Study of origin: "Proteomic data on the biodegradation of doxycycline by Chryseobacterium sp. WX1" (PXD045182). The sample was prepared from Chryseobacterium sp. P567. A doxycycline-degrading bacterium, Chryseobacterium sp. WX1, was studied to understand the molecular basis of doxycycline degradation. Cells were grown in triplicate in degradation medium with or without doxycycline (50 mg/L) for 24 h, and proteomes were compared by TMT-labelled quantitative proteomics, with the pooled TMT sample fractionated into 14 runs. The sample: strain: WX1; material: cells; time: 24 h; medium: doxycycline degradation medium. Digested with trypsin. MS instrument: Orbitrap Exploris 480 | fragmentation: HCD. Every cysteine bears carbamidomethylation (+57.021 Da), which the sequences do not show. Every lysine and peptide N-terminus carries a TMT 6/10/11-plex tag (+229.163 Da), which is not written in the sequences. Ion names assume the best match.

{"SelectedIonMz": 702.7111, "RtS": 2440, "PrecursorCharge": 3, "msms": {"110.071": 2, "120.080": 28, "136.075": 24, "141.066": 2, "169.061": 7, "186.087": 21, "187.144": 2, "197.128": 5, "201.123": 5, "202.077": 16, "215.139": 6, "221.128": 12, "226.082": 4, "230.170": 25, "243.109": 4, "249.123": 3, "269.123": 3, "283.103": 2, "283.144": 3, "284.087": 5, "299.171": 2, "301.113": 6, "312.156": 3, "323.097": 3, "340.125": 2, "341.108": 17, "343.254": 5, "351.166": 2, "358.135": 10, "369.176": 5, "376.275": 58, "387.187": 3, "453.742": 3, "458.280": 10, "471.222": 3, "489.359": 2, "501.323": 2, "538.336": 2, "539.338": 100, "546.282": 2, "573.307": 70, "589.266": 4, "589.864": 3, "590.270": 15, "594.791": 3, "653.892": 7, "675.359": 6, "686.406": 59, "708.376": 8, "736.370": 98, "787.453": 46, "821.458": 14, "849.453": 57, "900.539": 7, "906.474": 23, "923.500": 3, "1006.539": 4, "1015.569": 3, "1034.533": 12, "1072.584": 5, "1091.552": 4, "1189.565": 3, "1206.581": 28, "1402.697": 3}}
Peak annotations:
376.275	y1
539.338	y2
686.406	y3
787.453	y4
900.539	y5
1015.569	y6
1072.584	y7
343.254	b1
458.280	b2
573.307	b3
736.370	b4
849.453	b5
906.474	b6
1034.533	b7
1091.552	b8
1206.581	b9
1189.565	b9-NH3
1402.697	b11-H2O
708.376	a4
821.458	a5
1006.539	a7
186.087	internal GQ
187.144	internal LT-CO
197.128	internal LT-H2O
215.139	internal LT
221.128	internal TF-CO
243.109	internal GQG
249.123	internal TF
299.171	internal IGQ
301.113	internal QGD
358.135	internal GQGD
387.187	internal GDLT
120.080	imm(F)
136.075	imm(Y)
230.170	intact tag
Leading candidate: LDDYIGQGDLTFYK, probability 99%
Modified residues: only the fixed ones
Precursor error: +1.3 ppm
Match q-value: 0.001
Protein match: Tail-specific protease (EU348_19075, A0A411DS04)
Observed mass: 2105.111 Da
Order taken from the database: none